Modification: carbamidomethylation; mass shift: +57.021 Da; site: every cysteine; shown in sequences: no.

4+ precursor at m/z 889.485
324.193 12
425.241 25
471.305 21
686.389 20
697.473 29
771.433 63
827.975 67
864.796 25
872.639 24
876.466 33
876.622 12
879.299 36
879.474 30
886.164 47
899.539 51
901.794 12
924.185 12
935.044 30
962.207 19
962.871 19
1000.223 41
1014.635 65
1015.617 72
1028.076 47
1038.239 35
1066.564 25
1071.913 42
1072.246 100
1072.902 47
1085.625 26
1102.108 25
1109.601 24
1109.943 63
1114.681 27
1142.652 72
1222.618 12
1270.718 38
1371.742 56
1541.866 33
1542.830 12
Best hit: EVLTDNNLGQRLFGETILGLTQGSVSDLLARPK, fairly high, 90%
Mods: none
Calculated mass: 3553.9104 Da
Bond coverage: 15 of 32
Protein match: Homeobox protein cut-like 1 (CUX1, P39880)
Neutral mass: 3553.911 Da
Fragment annotation: [(324.193, "b3-H2O"), (425.241, "b4-H2O"), (471.305, "y4"), (686.389, "y13++"), (697.473, "y6"), (771.433, "y15++"), (827.975, "y16++"), (886.164, "y25+++"), (899.539, "y8"), (935.044, "y18++"), (1028.076, "y20++"), (1038.239, "y29+++"), (1071.913, "y30+++"), (1072.246, "y30+++ isotope"), (1085.625, "y10"), (1109.601, "y31+++"), (1109.943, "y31+++ isotope"), (1142.652, "y11"), (1222.618, "b11-H2O"), (1270.718, "y12"), (1371.742, "y13"), (1541.866, "y15"), (1542.830, "b29++")]

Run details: Sample from Homo sapiens. Experimental condition: strain: U2OS; treatment: hydroxyurea; time: 24 h; extract: His10-SUMO-2 conjugate purification (denaturing). The peptides result from digestion with trypsin. Fragmentation = HCD.